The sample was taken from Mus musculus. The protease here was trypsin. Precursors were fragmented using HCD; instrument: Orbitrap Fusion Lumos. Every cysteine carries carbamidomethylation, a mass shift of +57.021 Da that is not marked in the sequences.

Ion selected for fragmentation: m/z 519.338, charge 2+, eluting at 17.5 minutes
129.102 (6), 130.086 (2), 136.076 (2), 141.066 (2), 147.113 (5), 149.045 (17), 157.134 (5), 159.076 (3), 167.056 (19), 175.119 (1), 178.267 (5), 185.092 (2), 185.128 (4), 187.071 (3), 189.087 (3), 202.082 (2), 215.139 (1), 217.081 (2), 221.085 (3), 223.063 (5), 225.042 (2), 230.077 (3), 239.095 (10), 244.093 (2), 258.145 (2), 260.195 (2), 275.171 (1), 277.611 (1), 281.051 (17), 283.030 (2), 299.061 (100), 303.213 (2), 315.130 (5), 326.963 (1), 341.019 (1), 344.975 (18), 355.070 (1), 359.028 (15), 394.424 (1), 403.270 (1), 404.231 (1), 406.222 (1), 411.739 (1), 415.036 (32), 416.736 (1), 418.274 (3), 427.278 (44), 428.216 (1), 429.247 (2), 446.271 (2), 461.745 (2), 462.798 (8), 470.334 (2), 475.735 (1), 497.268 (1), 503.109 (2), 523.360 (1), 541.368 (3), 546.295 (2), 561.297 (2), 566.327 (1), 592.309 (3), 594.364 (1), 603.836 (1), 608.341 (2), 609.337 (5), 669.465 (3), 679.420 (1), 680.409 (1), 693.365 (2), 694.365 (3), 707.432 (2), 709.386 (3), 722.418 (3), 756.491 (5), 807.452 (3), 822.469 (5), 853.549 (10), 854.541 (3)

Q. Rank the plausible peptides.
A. {"IAPSKAPILK": 0.99}

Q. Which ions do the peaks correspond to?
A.
- 129.10: y1-H2O
- 130.09: y1-NH3
- 147.11: y1
- 157.13: a2
- 185.13: b2
- 260.20: y2
- 418.27: y8-H2O^2
- 427.28: y8^2
- 462.80: y9^2
- 470.33: y4
- 541.37: y5
- 594.36: internal PSKAPI
- 669.47: y6
- 756.49: y7
- 853.55: y8

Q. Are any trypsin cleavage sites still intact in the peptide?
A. 1 (after K5).

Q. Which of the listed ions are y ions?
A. y1, y2, y4, y5, y6, y7, y8 and y9.

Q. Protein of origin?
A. Kininogen-1 (Kng1, O08677), residues 127 to 136.

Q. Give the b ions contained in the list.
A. b2.